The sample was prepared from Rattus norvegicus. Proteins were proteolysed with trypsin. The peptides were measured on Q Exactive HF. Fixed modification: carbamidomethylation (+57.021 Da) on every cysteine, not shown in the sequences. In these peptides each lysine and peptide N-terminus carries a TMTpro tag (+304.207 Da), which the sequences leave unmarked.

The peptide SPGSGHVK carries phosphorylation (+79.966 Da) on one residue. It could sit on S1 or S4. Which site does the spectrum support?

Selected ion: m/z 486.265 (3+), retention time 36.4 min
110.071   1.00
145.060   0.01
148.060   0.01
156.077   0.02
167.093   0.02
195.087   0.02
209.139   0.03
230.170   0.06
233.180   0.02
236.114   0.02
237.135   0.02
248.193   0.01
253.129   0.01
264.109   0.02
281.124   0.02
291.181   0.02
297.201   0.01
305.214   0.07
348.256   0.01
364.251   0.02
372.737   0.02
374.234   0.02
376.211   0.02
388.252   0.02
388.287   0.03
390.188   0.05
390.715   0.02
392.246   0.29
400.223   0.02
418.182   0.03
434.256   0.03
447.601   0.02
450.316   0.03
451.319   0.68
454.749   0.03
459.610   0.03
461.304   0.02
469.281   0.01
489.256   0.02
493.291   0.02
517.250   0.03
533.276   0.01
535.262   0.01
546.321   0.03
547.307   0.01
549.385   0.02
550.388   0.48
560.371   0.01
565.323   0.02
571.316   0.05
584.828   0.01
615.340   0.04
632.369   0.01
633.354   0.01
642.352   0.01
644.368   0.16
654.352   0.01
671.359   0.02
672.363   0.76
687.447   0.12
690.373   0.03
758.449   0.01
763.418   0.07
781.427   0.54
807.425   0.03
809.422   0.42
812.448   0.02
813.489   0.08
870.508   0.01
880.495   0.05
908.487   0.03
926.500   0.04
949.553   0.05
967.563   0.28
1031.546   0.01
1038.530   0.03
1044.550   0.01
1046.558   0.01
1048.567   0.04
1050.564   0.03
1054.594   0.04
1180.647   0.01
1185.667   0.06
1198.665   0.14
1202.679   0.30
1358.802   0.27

The signal assigned to b1 at 392.246, y7^2 at 533.276 and b3 at 546.321 is compatible with S4 and not with S1. SPGS[Phospho]GHVK, with S4 as the site.

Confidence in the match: 99%
Peak assignments:
451.319: y1
550.388: y2
687.447: y3
372.737: y4^2
533.276: y7^2
392.246: b1
546.321: b3
813.489: y5-H3PO4
870.508: y6-H3PO4
967.563: y7-H3PO4
615.340: b4-H3PO4
672.363: b5-H3PO4
809.422: b6-H3PO4
908.487: b7-H3PO4
454.749: b7-H3PO4^2
364.251: a1
461.304: a2
167.093: internal GH-CO
195.087: internal GH
209.139: internal HV-CO
237.135: internal HV
110.071: imm(H)
305.214: intact tag